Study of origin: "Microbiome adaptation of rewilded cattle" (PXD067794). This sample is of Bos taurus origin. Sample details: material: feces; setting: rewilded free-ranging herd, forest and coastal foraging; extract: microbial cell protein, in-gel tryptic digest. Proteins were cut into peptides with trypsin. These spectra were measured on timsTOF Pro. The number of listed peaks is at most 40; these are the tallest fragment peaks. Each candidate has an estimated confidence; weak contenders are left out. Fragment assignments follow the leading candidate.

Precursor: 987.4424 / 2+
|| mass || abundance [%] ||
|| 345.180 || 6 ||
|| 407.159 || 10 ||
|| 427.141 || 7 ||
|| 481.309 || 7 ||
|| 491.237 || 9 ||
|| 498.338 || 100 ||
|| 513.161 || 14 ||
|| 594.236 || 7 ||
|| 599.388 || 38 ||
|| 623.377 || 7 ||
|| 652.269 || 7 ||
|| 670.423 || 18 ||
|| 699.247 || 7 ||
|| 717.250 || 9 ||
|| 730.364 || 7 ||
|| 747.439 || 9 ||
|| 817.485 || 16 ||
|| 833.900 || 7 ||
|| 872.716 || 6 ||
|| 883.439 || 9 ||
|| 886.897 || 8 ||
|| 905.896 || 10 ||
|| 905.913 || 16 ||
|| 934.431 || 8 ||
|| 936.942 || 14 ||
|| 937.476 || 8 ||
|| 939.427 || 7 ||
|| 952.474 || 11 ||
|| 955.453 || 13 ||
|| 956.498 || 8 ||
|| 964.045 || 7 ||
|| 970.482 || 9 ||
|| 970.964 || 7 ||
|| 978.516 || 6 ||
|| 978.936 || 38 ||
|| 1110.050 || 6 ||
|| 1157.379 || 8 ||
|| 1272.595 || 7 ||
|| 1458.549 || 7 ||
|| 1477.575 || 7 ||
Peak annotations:
481.309,y_4-NH3
498.338,y_4
513.161,b_4
599.388,y_5
670.423,y_6
699.247,b_6-H2O
717.250,b_6
817.485,y_7
905.913,y_16++
978.936,parent-NH3++
1157.379,b_10
1458.549,b_13-H2O
Peptide: YM[+15.9949]DSGFGM[+31.9898]GYFATPLIR
ID confidence: about even
Precursor neutral mass: 1972.870 Da